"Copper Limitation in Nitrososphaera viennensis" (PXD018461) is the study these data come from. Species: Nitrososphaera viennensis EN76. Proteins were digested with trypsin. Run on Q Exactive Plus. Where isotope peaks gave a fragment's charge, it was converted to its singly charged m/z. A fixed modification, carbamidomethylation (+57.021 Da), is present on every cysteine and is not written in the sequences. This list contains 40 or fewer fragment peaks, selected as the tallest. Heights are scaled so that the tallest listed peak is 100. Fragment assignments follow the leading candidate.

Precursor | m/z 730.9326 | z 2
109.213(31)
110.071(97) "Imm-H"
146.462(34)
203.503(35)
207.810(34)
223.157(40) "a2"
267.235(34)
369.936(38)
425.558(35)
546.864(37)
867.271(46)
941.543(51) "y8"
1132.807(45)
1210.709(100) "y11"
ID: HLGLVPAQELQKK (0.60)
Observed mass: 1459.851 Da